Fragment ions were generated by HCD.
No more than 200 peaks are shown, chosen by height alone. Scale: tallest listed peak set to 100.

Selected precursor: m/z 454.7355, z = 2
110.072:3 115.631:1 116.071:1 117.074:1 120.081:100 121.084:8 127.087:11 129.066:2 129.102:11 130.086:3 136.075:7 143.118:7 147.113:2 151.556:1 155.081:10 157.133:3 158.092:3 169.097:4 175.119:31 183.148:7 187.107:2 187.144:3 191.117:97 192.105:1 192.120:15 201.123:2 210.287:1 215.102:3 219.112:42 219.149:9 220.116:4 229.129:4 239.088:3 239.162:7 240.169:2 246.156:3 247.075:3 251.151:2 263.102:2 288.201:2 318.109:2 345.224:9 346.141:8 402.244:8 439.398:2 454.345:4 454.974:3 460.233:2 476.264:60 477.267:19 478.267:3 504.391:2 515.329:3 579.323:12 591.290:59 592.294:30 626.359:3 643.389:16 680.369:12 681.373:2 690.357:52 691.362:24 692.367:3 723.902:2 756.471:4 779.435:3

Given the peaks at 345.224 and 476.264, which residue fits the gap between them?
Gap: 131.040 | Match: methionine (M) | Residue mass: 131.040

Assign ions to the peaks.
{"175.119": "y1", "246.156": "y2", "345.224": "y3", "476.264": "y4", "591.290": "y5", "690.357": "y6", "219.112": "b2", "158.092": "y1-NH3", "229.129": "y2-NH3", "191.117": "a2", "187.107": "internal-VD-CO", "215.102": "internal-VD", "247.075": "internal-DM", "346.141": "internal-VDM", "120.081": "F immonium", "121.084": "F immonium isotope", "192.120": "a2 isotope", "220.116": "b2 isotope", "477.267": "y4 isotope", "478.267": "y4 2nd isotope", "592.294": "y5 isotope", "691.362": "y6 isotope", "692.367": "y6 2nd isotope"}

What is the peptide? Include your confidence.
AFVDMVAR
Assignment confidence: almost certain, 99%

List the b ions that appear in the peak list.
b2.